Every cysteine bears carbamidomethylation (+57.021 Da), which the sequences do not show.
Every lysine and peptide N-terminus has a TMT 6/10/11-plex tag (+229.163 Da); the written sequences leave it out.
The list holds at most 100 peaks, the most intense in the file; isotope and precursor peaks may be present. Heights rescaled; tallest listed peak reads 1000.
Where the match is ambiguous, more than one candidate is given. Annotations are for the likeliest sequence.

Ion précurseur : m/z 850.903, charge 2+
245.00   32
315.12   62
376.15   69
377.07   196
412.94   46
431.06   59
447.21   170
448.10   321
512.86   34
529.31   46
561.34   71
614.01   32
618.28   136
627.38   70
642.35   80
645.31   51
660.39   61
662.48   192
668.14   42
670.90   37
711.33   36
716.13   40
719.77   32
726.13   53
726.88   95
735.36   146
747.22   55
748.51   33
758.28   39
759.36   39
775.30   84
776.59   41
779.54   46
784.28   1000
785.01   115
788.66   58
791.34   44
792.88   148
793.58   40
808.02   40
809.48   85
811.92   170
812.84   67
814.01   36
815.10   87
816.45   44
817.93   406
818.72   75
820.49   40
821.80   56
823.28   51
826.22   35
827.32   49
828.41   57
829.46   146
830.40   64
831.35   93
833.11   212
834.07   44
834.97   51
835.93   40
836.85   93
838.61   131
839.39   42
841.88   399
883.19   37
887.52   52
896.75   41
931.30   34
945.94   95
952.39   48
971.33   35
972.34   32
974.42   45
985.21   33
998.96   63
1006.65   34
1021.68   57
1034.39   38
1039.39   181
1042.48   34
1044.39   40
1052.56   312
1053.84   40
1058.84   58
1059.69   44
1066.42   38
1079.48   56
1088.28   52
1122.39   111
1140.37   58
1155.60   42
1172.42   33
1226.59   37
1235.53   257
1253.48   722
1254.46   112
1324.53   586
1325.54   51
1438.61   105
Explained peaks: y3+ = 377.07 | y4+ = 448.10 | y10+ = 1172.42 | b2+ = 529.31 | b3+ = 642.35 | b4+ = 809.48 | b6+ = 1039.39 | b7+ = 1140.37 | b8+ = 1253.48 | b9+ = 1324.53 | b10+ = 1438.61 | y2-H2O+ = 245.00 | y4-NH3+ = 431.06 | b4-H3PO4+ = 711.33 | b7-H3PO4+ = 1042.48 | b7-H2O+ = 1122.39 | b8-H3PO4+ = 1155.60 | b8-H2O+ = 1235.53 | b9-H3PO4+ = 1226.59 | a1+ = 315.12 | precursor-H2O++ = 841.88 | b8+ iso1 = 1254.46 | b9+ iso1 = 1325.54
Peptide candidates:
1. IWLS[Phospho]TETLANED 95%
Calculated mass: 1699.7909 Da
Protein: Myotubularin-related protein 10 (MTMR10, Q9NXD2)

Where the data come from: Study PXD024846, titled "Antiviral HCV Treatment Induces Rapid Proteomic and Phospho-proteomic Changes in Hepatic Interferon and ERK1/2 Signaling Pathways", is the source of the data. The specimen is from Homo sapiens. What were the spectra measured on? Orbitrap Fusion. Expect fragment mass errors of up to 0.5 m/z.